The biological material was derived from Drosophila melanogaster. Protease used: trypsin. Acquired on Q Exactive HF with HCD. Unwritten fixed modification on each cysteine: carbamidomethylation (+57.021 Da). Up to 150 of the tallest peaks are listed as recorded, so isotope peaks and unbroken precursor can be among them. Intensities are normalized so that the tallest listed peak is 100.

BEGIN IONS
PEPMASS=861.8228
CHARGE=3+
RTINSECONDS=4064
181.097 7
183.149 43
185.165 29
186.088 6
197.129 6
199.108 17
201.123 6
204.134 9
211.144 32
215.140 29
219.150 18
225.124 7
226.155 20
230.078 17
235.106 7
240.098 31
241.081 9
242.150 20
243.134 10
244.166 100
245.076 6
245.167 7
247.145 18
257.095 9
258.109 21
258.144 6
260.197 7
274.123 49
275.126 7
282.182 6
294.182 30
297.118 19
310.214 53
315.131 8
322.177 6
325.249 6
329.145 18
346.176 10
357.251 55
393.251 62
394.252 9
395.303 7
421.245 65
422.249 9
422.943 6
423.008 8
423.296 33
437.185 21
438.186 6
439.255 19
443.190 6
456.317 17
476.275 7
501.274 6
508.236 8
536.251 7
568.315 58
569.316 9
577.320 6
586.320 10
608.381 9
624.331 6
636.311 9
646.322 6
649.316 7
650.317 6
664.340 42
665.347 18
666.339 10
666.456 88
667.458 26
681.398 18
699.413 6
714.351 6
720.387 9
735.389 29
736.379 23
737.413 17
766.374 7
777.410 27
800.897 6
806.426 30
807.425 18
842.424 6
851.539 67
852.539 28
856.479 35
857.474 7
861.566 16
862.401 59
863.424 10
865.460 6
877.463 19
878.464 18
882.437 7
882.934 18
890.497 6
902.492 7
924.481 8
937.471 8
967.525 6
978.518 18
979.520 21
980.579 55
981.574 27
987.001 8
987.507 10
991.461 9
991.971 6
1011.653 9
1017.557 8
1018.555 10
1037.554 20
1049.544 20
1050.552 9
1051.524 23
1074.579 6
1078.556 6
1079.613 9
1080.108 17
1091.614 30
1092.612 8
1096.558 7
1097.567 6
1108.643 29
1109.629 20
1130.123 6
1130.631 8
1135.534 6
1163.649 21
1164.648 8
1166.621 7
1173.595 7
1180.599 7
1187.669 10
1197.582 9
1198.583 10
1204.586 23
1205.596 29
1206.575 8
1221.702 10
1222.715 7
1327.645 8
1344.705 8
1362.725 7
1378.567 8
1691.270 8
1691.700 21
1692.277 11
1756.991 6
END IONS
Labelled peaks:
ion	m/z
y2 +PK	244.166
y3 +L	357.251
y4 +V	456.317
y6 +PI	666.456
y8 +GQ	851.539
y9 +E	980.579
y10 +Q	1108.643
y11 +L	1221.702
b4	439.255
b5 +F	586.320
b6 +L	699.413
b12	1362.725
y2-H2O	226.155
y10-NH3	1091.614
b3-H2O	322.177
b4-H2O	421.245
b5-H2O	568.315
b6-H2O	681.398
b12-H2O	1344.705
a2	199.108
int(QEG-H2O)	297.118
int(PLV)	310.214
int(QEG)	315.131
int(PIVL)	423.296
int(QEGQ)	443.190
int(PTSSYL)	649.316
y2 13C	245.167
b4-H2O 13C	422.249
b5-H2O 13C	569.316
int(PTSSYL) 13C	650.317
y6 13C	667.458
y8 13C	852.539
y9 13C	981.574
y10-NH3 13C	1092.612
y11 13C	1222.715
Plausible peptides:
* EPLVFLKPTSSYLQEGQPIVLPK (85%)
* ELPVFLKPTSSYLQEGQPIVLPK (5%)
Mods: none | Precursor error: +4.1 ppm | Explained intensity: 37% | Bond coverage: 11 of 22 | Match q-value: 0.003